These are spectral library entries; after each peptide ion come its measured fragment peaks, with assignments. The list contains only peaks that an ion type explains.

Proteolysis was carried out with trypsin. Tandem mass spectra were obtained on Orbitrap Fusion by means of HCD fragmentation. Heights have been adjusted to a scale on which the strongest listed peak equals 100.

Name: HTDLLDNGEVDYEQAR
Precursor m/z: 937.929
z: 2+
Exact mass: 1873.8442
m/z (Th)	intensity	ion
175.118	61	y1
211.118	20	a2
239.113	100	b2
246.156	14	y2
330.165	20	internal-TDL
354.140	56	b3
374.213	16	y3
439.228	22	a4
467.224	57	b4
562.298	12	b5-H2O
580.308	40	b5
666.320	87	y5
695.337	23	b6
781.342	31	y6
880.417	32	y7
928.924	43	parent-H2O^2+
995.439	13	b9
1066.479	38	y9
1180.522	81	y10
1295.546	73	y11
1408.635	43	y12
1521.717	28	y13
1636.743	53	y14
1737.791	21	y15
//
Confidence: confident